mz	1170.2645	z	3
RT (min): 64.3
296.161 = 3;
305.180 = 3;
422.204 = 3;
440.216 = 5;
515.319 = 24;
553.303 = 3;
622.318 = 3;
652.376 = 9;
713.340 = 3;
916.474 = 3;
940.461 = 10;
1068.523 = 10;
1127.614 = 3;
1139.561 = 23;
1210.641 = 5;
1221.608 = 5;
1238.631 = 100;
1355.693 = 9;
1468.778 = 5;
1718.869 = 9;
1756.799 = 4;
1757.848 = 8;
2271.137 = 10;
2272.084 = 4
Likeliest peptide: HGIYNQNLQAVPPTGSISYINNSTSSIHPIASK - highly likely
Modifications: none
Formula: C154H242N44O50
Monoisotopic mass: 3507.7746 Da
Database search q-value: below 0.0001
Precursor neutral mass: 3507.772 Da
Order taken from the database: H1-Q6, N7-L8, P12-S16, S18-Y19, S23-I27, P29-I30, A31-K33
Fragment ions: int. PPT (296.161); y3 (305.180); int. PPTGS (440.216); y5 (515.319); y6 (652.376); b6 (713.340); y17²⁺ (916.474); b8 (940.461); b9 (1068.523); y11 (1127.614); b10 (1139.561); a11 (1210.641); b11-NH3 (1221.608); b11 (1238.631); y13 (1355.693); y14 (1468.778); y16 (1718.869); y22 (2271.137)

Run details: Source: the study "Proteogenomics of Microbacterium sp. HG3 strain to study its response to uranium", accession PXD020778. The biological material was derived from Microbacterium sp. Enzyme used for proteolysis: trypsin. The data come from Q Exactive HF.